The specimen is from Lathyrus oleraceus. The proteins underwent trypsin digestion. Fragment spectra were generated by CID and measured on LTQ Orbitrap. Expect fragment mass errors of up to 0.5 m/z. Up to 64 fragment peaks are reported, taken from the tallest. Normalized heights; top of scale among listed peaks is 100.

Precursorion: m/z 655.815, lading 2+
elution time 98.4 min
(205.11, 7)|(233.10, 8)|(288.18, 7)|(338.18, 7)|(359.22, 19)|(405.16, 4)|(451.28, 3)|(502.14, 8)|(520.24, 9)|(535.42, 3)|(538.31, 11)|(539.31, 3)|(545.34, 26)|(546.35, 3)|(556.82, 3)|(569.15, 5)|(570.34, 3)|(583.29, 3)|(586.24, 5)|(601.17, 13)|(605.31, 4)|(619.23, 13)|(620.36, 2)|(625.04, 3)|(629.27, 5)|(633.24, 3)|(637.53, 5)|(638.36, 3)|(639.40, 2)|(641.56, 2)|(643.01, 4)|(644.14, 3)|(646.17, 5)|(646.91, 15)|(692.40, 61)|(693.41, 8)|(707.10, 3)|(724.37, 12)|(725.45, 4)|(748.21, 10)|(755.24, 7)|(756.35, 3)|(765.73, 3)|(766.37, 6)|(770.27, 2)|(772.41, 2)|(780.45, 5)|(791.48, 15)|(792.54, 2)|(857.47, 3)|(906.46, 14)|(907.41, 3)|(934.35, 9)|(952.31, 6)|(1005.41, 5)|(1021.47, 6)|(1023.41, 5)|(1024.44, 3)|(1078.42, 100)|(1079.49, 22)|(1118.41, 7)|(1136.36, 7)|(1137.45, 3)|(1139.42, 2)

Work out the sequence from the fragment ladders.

A neutral mass of 1309.615 Da follows from the precursor at m/z 655.815 with charge 2+.

y ions read from the C-terminal end; the starting point is water plus a proton (19.018):
y2 288.18: +269.16 = possibly L/I + R
y3 359.22: +71.04 = A
y4 545.34: +186.12 = W
y5 692.40: +147.06 = F
y6 791.48: +99.08 = V
y7 906.46: +114.98 = D
y8 1021.47: +115.01 = D
y9 1078.42: +56.95 = G
Step from the last y ion to MH+: 232.20 = possibly C + E, or M + T

Starting from a proton (1.007), the b series reads from the N-terminus:
b2 233.10: +232.09 = possibly C + E, or M + T
b4 405.16: +172.06 = possibly A + T, or D + G
b5 520.24: +115.08 = D
b6 619.23: +98.99 = V
b7 766.37: +147.14 = F
b8 952.31: +185.94 = W
b9 1023.41: +71.10 = A
Delta (MH+ - H2O - last b): 269.20 = possibly L/I + R

What the steps support is <232.09>GDDVFWA<269.16>; they leave the rest open.

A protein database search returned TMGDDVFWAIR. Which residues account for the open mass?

Gap 232.09 -> TM (232.088)
Gap 269.16 -> IR (269.185)
Its calculated mass is 1309.613 Da, and the precursor gives 1309.615.

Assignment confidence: 99%
Fragment assignments: {"y2": 288.18, "y3": 359.22, "y4": 545.34, "y5": 692.40, "y6": 791.48, "y7": 906.46, "y8": 1021.47, "y9": 1078.42, "y10^2+": 605.31, "b2": 233.10, "b4": 405.16, "b5": 520.24, "b6": 619.23, "b7": 766.37, "b8": 952.31, "b9": 1023.41, "b5-H2O": 502.14, "b6-H2O": 601.17, "b7-H2O": 748.21, "b8-H2O": 934.35, "b9-H2O": 1005.41, "b10-H2O": 1118.41, "a2": 205.11, "precursor-H2O^2+": 646.91, "y4 isotope": 546.35, "b6 isotope": 620.36, "y5 isotope": 693.41, "y6 isotope": 792.54, "y7 isotope": 907.41, "b9 isotope": 1024.44, "y9 isotope": 1079.49}